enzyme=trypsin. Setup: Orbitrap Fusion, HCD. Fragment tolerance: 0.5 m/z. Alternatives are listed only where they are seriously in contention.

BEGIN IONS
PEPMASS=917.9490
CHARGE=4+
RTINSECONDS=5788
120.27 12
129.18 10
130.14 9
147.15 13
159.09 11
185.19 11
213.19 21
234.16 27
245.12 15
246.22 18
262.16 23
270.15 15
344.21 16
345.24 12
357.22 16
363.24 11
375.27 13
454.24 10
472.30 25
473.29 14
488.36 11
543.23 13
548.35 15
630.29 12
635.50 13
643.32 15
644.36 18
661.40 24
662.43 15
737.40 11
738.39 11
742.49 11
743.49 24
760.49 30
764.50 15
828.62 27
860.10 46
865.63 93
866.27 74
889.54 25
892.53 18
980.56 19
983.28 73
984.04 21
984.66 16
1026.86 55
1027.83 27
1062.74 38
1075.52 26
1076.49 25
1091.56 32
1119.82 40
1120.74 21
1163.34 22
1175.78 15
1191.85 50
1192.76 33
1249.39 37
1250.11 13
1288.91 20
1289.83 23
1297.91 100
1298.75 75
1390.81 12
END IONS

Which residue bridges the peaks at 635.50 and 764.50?
Difference 129.00, in line with glutamate (E) (residue mass 129.04).

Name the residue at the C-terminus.
The residue is lysine (K).

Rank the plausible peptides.
* NFTQGLVEDAPDGSDASPLVHQAEVAQQEFLEVK [99%]

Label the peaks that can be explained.
147.15,y1
246.22,y2
375.27,y3
488.36,y4
635.50,y5
764.50,y6
892.53,y7
1091.56,y9
1390.81,y12
828.62,y14 2+
983.28,y17 2+
1026.86,y18 2+
1119.82,y20 2+
1163.34,y21 2+
1191.85,y22 2+
1249.39,y23 2+
1297.91,y24 2+
865.63,y24 3+
262.16,b2
363.24,b3
548.35,b5
661.40,b6
760.49,b7
889.54,b8
1075.52,b10
1175.78,b23 2+
1289.83,b25 2+
129.18,y1-H2O
357.22,y3-H2O
245.12,b2-NH3
643.32,b6-H2O
742.49,b7-H2O
743.49,b7-NH3
234.16,a2
644.36,b6-NH3 or b12 2+
120.27,immonium F

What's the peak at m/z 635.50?
That's y5 at m/z 635.50, in other words the last 5 residues (FLEVK), charge 1+.